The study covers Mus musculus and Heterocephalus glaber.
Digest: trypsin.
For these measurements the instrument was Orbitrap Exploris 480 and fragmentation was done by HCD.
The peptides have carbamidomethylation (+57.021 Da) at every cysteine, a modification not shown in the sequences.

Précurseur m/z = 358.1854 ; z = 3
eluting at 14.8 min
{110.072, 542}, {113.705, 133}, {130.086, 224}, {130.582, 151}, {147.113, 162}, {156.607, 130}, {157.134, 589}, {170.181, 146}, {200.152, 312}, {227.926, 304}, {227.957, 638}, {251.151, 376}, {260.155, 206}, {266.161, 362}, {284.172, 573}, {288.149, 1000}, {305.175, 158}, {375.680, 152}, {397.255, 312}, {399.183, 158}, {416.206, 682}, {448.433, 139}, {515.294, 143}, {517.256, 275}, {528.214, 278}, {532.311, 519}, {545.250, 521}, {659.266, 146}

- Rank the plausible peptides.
  RMQEMLHK [high, 99%]

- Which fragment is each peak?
  * 147.11 = y1 +K
* 284.17 = y2 +H
* 397.26 = y3 +L
* 288.15 = b2 +RM
* 416.21 = b3 +Q
* 545.25 = b4 +E
* 130.09 = y1-NH3
* 266.16 = y2-H2O
* 399.18 = b3-NH3
* 659.27 = b5-NH3
* 260.16 = a2
* 517.26 = a4
* 251.15 = int. LH
* 110.07 = H immonium

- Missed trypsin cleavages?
  Cleavage did not occur after R1; the total is 1.

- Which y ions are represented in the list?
  y1, y2 and y3.